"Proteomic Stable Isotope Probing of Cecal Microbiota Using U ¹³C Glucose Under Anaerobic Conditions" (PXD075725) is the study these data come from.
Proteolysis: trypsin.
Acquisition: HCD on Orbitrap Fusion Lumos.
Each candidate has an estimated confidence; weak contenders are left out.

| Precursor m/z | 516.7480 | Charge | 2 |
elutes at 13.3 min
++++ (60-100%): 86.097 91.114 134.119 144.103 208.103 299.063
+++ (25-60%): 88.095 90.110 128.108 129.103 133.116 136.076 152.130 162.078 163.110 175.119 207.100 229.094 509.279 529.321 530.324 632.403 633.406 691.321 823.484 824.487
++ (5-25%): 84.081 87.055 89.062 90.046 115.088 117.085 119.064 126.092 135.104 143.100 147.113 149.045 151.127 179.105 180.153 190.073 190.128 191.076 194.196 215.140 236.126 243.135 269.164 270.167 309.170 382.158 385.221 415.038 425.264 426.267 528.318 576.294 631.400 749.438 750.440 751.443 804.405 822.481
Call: NNIDAAMQR, good, 90%
PTMs: none
Calculated monoisotopic mass: 1031.4818 Da
Share of listed intensity explained: 13%
Bonds covered: 4 of 8
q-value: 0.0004
Neutral mass: 1031.481 Da
Marked peaks:
m/z 86.097: L/I immonium
m/z 691.321: y6
m/z 175.119: y1
m/z 229.094: b2
m/z 576.294: y5
m/z 87.055: a1
m/z 804.405: y7